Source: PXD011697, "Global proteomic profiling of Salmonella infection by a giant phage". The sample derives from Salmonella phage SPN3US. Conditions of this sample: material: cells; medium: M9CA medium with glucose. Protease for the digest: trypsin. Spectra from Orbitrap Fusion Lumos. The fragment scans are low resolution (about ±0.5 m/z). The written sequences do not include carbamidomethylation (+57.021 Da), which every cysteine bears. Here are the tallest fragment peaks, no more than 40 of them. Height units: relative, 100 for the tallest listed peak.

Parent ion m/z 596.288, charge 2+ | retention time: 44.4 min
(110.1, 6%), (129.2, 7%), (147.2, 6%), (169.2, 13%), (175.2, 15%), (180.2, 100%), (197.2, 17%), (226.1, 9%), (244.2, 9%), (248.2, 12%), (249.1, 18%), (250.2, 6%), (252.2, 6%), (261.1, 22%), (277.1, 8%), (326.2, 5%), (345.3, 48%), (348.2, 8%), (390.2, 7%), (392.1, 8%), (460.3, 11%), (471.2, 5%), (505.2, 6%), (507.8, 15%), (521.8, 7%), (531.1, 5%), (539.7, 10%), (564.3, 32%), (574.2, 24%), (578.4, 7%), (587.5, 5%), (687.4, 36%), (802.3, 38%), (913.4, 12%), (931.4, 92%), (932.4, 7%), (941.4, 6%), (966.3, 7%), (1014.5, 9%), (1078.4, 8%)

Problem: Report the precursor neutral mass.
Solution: 1190.561 Da [(m/z − 1.00728) × 2].

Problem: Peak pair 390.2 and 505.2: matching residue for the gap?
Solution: Peak-to-peak difference 115.0; matches aspartate (D), residue mass 115.0.

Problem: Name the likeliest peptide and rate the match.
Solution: LM[Oxidation]EDLNDGLR
How sure: very strong, 99%

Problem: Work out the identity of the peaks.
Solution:
175.2: y1
345.3: y3
460.3: y4
574.2: y5
687.4: y6
802.3: y7
931.4: y8
1078.4: y9
539.7: y9²⁺
261.1: b2
390.2: b3
505.2: b4
913.4: y8-H2O
587.5: prec-H2O²⁺
932.4: y8 M+1

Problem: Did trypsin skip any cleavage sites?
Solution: It has none.

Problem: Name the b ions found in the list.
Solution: b2, b3 and b4.